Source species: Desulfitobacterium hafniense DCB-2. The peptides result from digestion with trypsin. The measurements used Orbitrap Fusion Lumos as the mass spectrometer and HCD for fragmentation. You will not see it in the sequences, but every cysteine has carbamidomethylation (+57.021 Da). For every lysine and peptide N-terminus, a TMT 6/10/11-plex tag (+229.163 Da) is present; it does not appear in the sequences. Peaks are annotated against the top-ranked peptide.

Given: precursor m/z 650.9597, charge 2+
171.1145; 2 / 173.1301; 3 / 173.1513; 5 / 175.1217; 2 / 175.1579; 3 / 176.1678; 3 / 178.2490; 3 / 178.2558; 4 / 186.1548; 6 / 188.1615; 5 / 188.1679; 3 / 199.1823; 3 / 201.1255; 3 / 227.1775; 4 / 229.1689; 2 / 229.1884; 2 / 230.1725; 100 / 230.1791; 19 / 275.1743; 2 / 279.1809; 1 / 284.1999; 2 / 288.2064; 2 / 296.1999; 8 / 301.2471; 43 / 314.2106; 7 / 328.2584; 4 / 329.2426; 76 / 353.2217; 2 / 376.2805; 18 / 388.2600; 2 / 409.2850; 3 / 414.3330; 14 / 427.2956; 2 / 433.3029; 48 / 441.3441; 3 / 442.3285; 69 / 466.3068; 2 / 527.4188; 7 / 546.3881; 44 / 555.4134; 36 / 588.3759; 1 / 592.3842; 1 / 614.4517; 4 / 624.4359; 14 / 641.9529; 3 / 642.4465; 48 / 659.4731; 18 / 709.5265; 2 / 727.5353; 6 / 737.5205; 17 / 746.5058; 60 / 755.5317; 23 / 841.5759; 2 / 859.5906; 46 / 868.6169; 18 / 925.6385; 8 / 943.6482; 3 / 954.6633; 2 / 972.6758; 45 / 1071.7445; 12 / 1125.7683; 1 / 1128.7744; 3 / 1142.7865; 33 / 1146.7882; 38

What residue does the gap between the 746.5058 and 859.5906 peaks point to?
Spacing 113.0848 -> leucine or isoleucine (L/I), residue mass 113.0841.

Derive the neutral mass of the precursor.
Taking the proton mass 1.00728 off the m/z and then multiplying by 2 gives 1299.905 Da.

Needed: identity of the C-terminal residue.
Lysine (K).

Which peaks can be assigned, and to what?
[(376.2805, "y1 +K"), (433.3029, "y2 +G"), (546.3881, "y3 +L"), (659.4731, "y4 +I"), (746.5058, "y5 +S"), (859.5906, "y6 +I"), (972.6758, "y7 +I"), (329.2426, "b1 +V"), (442.3285, "b2 +I"), (555.4134, "b3 +I"), (642.4465, "b4 +S"), (755.5317, "b5 +I"), (868.6169, "b6 +L"), (925.6385, "b7 +G"), (841.5759, "y6-18"), (954.6633, "y7-18"), (624.4359, "b4-18"), (737.5205, "b5-18"), (301.2471, "a1"), (414.3330, "a2"), (527.4188, "a3"), (614.4517, "a4"), (727.5353, "a5"), (641.9529, "p-18^2"), (171.1145, "internal LG"), (173.1301, "internal IS-28"), (199.1823, "internal II-28"), (201.1255, "internal IS"), (227.1775, "internal II"), (284.1999, "internal ILG"), (296.1999, "internal IIS-18"), (314.2106, "internal IIS"), (427.2956, "internal IISI"), (230.1725, "cleaved tag")]

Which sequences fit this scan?
VIISILGK
Probability correct: 0.99

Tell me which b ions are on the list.
b1, b2, b3, b4, b5, b6 and b7.

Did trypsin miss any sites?
No missed cleavages.

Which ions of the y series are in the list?
y1, y2, y3, y4, y5, y6 and y7.